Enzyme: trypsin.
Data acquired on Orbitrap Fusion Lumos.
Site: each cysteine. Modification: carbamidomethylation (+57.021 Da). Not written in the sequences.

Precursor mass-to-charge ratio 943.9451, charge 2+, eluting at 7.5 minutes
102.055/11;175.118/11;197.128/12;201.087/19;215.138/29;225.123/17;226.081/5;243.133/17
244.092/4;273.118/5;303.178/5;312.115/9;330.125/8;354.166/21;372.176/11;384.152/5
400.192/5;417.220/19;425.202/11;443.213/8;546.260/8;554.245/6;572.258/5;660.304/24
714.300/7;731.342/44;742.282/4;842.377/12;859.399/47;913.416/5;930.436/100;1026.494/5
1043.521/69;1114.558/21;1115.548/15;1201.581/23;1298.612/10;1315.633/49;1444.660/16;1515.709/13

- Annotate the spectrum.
  930.44 is y8; 1043.52 is y9; 1315.63 is y12; 859.40 is y7; 731.34 is y6; 215.14 is a2; 660.30 is y5; 1201.58 is y11; 1114.56 is y10; 354.17 is b3-H2O; 201.09 is int EA; 417.22 is y3; 225.12 is b2-H2O; 243.13 is b2; 1515.71 is y14; 842.38 is y7-NH3; 372.18 is b3; 102.06 is a1; 175.12 is y1; 425.20 is b4-H2O; 1298.61 is y12-NH3; 443.21 is b4; 546.26 is y4; 554.25 is b5-H2O; 1026.49 is y9-NH3; 303.18 is y2; 273.12 is int NSA; 572.26 is b5; 400.19 is y3-NH3; 913.42 is y8-NH3; 226.08 is int EN-H2O; 244.09 is int EN

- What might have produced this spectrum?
  ELEAENSALAQANENQR, probability 99%

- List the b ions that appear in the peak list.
  b2, b3, b4 and b5.

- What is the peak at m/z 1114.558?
  The ion at m/z 1114.558 is y10, corresponding to the last 10 residues (ALAQANENQR), charge 1+.

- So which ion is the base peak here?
  m/z 930.436 is labelled y8, which refers to the last 8 residues (AQANENQR), charge 1+.